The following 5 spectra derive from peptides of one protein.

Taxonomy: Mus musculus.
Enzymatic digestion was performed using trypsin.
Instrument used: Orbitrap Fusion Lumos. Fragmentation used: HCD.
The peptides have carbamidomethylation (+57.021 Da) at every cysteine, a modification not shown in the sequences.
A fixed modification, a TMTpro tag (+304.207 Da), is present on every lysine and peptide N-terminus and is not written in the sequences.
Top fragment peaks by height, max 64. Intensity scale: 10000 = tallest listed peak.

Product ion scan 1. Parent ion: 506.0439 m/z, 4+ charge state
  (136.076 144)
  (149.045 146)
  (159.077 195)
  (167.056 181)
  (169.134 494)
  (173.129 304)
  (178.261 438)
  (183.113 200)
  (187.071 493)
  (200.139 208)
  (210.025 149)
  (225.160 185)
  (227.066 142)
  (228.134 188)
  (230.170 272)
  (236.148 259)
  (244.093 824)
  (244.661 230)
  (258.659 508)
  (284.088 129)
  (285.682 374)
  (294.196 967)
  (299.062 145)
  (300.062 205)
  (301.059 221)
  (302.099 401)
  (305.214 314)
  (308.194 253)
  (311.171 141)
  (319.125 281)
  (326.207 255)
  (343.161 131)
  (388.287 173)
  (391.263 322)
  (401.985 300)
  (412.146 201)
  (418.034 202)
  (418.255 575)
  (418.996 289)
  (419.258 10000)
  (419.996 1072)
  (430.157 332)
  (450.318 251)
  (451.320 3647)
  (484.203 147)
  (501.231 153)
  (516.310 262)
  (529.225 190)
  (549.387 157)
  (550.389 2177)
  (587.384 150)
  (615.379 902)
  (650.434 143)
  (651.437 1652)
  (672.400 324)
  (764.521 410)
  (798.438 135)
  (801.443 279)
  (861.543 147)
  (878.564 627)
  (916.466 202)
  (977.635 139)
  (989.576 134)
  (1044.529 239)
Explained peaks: 451.320 -> y1 +K | 550.389 -> y2 +V | 651.437 -> y3 +T | 764.521 -> y4 +L | 878.564 -> y5 +N | 977.635 -> y6 +V | 419.258 -> b1 +N | 516.310 -> b2 +P | 615.379 -> b3 +V | 672.400 -> b4 +G | 801.443 -> b5 +E | 916.466 -> b6 +D | 1044.529 -> b7 +Q | 861.543 -> y5-NH3 | 391.263 -> a1 | 587.384 -> a3 | 159.077 -> int GE-CO | 187.071 -> int GE | 200.139 -> int QV-CO | 228.134 -> int QV | 244.093 -> int DQ | 284.088 -> int GED-H2O | 302.099 -> int GED | 343.161 -> int DQV | 430.157 -> int GEDQ | 305.214 -> tag ion
Possible peptides:
* NPVGEDQVNLTVK [confident, 99%]

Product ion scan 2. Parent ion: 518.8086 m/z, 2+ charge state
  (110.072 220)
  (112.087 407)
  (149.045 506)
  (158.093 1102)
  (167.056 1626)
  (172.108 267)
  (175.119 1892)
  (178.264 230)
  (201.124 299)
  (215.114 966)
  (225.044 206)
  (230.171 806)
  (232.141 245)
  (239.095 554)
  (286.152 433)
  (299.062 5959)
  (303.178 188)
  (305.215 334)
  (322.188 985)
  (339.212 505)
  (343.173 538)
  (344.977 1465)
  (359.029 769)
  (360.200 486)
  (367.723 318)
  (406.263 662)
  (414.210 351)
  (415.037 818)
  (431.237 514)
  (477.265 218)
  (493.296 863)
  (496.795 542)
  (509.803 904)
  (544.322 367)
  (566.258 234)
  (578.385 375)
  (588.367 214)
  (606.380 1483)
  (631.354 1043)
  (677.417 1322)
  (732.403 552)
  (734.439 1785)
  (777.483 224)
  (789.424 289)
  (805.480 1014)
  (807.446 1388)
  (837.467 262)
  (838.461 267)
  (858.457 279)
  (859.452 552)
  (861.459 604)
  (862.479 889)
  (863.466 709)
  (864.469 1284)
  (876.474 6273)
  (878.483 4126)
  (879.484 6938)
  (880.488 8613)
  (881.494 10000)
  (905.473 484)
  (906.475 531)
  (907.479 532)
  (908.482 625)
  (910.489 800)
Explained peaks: 175.119 -> y1 +R | 232.141 -> y2 +G | 303.178 -> y3 +A | 360.200 -> y4 +G | 431.237 -> y5 +A | 544.322 -> y6 +L | 631.354 -> y7 +S | 406.263 -> b1 +T | 493.296 -> b2 +S | 606.380 -> b3 +L | 677.417 -> b4 +A | 734.439 -> b5 +G | 805.480 -> b6 +A | 158.093 -> y1-NH3 | 215.114 -> y2-NH3 | 286.152 -> y3-NH3 | 343.173 -> y4-NH3 | 414.210 -> y5-NH3 | 588.367 -> b3-H2O | 578.385 -> a3 | 777.483 -> a6 | 509.803 -> precursor-H2O^2 | 112.087 -> Imm-R-NH3 | 305.215 -> tag ion
Possible peptides:
* TSLAGAGR [confident, 99%]

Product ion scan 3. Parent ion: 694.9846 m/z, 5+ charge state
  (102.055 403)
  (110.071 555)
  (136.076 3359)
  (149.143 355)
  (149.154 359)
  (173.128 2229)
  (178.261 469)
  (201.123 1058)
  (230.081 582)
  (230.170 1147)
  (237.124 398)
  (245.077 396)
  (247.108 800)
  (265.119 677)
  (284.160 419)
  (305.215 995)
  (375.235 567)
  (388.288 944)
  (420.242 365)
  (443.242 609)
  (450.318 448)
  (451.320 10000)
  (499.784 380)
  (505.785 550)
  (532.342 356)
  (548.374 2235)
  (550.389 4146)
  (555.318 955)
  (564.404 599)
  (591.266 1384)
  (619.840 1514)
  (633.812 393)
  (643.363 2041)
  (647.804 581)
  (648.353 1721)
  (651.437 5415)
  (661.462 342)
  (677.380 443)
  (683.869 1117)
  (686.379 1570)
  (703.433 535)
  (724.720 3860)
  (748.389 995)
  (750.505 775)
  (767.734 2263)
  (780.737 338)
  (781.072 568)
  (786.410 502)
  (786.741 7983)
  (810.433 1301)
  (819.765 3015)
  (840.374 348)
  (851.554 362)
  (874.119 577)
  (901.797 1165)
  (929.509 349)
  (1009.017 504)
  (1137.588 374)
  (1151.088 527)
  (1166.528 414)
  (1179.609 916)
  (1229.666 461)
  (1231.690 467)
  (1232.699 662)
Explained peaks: 451.320 -> y1 +K | 550.389 -> y2 +V | 651.437 -> y3 +T | 750.505 -> y4 +V | 851.554 -> y5 +T | 420.242 -> b1 +D | 505.785 -> b6^2 | 555.318 -> b7^2 +V | 619.840 -> b8^2 +E | 648.353 -> b9^2 +G | 683.869 -> b10^2 +A | 748.389 -> b11^2 +E | 643.363 -> b12^3 +K | 686.379 -> b13^3 +E | 724.720 -> b14^3 +D | 1151.088 -> b15^2 +E | 767.734 -> b15^3 | 1179.609 -> b16^2 +G | 786.741 -> b16^3 | 819.765 -> b17^3 +V | 874.119 -> b18^3 +Y | 173.128 -> int TV-CO | 201.123 -> int TV | 237.124 -> int YT-CO | 245.077 -> int ED | 247.108 -> int YT-H2O | 265.119 -> int YT | 677.380 -> int KED | 102.055 -> Imm-E | 136.076 -> Imm-Y | 305.215 -> tag ion
Possible peptides:
* DRSVFTVEGAEKEDEGVYTVTVK [confident, 99%]

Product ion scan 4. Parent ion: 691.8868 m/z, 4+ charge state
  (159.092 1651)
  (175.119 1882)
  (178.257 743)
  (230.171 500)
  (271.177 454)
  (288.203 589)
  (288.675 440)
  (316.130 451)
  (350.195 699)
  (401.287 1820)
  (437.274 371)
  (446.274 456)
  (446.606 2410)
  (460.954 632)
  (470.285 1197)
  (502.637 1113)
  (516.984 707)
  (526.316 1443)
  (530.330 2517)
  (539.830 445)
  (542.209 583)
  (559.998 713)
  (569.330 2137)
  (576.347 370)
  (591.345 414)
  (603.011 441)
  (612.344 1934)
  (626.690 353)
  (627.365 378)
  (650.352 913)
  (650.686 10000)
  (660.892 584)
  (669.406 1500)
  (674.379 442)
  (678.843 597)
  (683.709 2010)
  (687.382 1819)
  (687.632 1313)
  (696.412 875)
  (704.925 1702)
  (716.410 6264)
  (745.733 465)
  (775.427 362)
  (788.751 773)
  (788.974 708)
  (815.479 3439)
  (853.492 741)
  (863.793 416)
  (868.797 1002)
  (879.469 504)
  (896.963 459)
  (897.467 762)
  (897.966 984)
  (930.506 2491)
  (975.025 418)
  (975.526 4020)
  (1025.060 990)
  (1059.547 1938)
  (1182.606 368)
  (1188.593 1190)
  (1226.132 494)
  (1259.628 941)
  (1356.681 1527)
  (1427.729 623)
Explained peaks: 175.119 -> y1 +R | 288.203 -> y2 +L | 401.287 -> y3 +I | 530.330 -> y4 +E | 716.410 -> y5 +W | 815.479 -> y6 +V | 930.506 -> y7 +D | 1059.547 -> y8 +E | 1188.593 -> y9 +E | 1259.628 -> y10 +A | 1356.681 -> y11 +P | 678.843 -> y11^2 | 1427.729 -> y12 +A | 576.347 -> b2 +RD | 288.675 -> b2^2 | 669.406 -> b6^2 | 446.606 -> b6^3 | 704.925 -> b7^2 +A | 470.285 -> b7^3 | 502.637 -> b8^3 +P | 788.974 -> b9^2 +A | 526.316 -> b9^3 | 853.492 -> b10^2 +E | 569.330 -> b10^3 | 612.344 -> b11^3 +E | 975.526 -> b12^2 +D | 650.686 -> b12^3 | 1025.060 -> b13^2 +V | 683.709 -> b13^3 | 745.733 -> b14^3 +W | 788.751 -> b15^3 +E | 271.177 -> y2-NH3 | 350.195 -> y5-NH3^2 | 539.830 -> b4-NH3^2 | 660.892 -> b6-NH3^2 | 696.412 -> b7-NH3^2 | 687.382 -> precursor-H2O^4 | 687.632 -> precursor-NH3^4 | 316.130 -> int WE | 542.209 -> int PAEED | 159.092 -> Imm-W
Possible peptides:
* RDSKLEAPAEEDVWEILR [confident, 99%]

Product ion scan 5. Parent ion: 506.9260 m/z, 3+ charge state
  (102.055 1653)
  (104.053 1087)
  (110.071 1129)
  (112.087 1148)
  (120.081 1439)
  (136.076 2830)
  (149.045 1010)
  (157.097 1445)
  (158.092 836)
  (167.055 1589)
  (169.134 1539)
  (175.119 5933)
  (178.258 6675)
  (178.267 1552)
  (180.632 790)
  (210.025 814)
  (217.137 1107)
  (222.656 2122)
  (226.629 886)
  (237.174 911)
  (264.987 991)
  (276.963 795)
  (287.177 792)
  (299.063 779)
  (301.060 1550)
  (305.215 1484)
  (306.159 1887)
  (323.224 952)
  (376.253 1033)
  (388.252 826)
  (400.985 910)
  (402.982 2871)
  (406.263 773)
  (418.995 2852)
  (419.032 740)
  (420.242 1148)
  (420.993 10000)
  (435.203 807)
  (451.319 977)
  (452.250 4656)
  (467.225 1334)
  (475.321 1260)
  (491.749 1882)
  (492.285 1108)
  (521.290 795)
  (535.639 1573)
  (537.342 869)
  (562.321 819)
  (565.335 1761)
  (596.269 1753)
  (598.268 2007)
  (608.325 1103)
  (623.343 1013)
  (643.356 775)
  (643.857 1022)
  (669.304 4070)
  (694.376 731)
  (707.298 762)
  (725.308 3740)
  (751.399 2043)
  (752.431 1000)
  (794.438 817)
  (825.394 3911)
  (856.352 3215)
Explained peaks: 175.119 -> y1 +R | 306.159 -> y2 +M | 435.203 -> y3 +E | 598.268 -> y4 +Y | 669.304 -> y5 +A | 825.394 -> y7 +GV | 452.250 -> b1 +M[+15.9949] | 565.335 -> b2 +I | 694.376 -> b3 +E | 751.399 -> b4 +G | 158.092 -> y1-NH3 | 537.342 -> a2 | 102.055 -> Imm-E | 104.053 -> Imm-M | 112.087 -> Imm-R-NH3 | 136.076 -> Imm-Y | 305.215 -> tag ion
Possible peptides:
* M[+15.9949]IEGVAYEMR [confident, 99%]

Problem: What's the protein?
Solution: Myosin-binding protein C, cardiac-type (Mybpc3, O70468).

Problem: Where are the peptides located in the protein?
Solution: TSLAGAGR (272-279), RDSKLEAPAEEDVWEILR (305-322), DRSVFTVEGAEKEDEGVYTVTVK (728-750), NPVGEDQVNLTVK (751-763), MIEGVAYEMR (832-841).

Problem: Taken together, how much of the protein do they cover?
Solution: 6%, that is 72 of 1270 residues.